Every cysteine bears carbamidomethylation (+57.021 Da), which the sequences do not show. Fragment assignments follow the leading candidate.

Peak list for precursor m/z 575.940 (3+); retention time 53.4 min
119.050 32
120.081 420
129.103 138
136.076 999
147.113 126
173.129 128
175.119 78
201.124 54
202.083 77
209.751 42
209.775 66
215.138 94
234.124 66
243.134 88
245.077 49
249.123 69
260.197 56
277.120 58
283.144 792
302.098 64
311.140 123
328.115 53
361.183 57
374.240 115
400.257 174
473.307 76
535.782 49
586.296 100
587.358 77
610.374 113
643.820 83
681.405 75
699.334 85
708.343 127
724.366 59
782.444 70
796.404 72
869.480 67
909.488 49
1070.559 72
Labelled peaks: 147.113 -> y1 | 260.197 -> y2 | 374.240 -> y3 | 473.307 -> y4 | 610.374 -> y5 | 681.405 -> y6 | 782.444 -> y7 | 869.480 -> y8 | 1070.559 -> y10 | 535.782 -> y10(2+) | 643.820 -> y12(2+) | 708.343 -> y13(2+) | 311.140 -> b2 | 129.103 -> y1-H2O | 699.334 -> y13-H2O(2+) | 283.144 -> a2 | 202.083 -> internal-SN | 245.077 -> internal-ED | 249.123 -> internal-FE-CO | 277.120 -> internal-FE | 120.081 -> imm. F | 136.076 -> imm. Y
Proposed sequence: YFEDTSNSTAHVNLK (prob. 99%)
Theoretical neutral mass: 1724.8006 Da
Share of listed intensity explained: 74%
Cleavages seen: 11 of 14
Observed mass: 1724.798 Da
Stretches of unproven order: Y1-F2, D4-T5, S6-N7

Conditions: Proteolytic enzyme: trypsin. MS/MS on Q Exactive HF, fragmentation by HCD.